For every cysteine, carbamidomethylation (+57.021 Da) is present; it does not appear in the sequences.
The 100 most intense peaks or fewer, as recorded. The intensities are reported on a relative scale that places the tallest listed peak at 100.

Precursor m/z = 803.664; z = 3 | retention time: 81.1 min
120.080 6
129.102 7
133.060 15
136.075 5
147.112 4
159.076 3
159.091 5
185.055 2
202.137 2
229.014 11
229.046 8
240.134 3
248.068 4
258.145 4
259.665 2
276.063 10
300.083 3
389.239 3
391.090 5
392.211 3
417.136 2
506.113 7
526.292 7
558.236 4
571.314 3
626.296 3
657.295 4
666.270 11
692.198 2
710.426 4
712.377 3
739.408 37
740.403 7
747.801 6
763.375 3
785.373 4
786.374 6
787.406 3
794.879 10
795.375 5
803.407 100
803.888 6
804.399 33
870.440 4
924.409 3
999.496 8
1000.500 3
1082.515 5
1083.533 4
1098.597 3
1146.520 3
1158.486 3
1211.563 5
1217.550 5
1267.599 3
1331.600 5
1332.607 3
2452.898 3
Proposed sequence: DCDDWESGLNAM[Oxidation]ECALHLEK
ID confidence: very high, 99%
Alternative assignments: nothing close
PTMs: oxidation on M12 | Elemental formula: C98H149N27O38S3 | Intensity explained: 29% | Termini: one end was not made by the enzyme
Fragment ions: 129.102 = y1-H2O, 147.112 = y1, 159.091 = imm(W), 248.068 = a2, 258.145 = y2-H2O, 276.063 = b2, 389.239 = y3, 391.090 = b3, 417.136 = internal DDW, 506.113 = b4, 526.292 = y4, 657.295 = y11-H2O++, 692.198 = b5, 710.426 = y6, 786.374 = y14-NH3++, 794.879 = y14++, 795.375 = y14++ M+1, 870.440 = y7, 999.496 = y8, 1000.500 = y8 M+1, 1146.520 = y9, 1217.550 = y10, 1267.599 = y11-CH4SO, 1331.600 = y11, 1332.607 = y11 M+1

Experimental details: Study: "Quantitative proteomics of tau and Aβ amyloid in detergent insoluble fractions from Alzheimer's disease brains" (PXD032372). Organism(s): Homo sapiens. The sample: material: frontal cortex; clinical group: Alzheimer's disease. Digestion protease: trypsin. Spectra were acquired by HCD fragmentation; the instrument was Orbitrap Eclipse.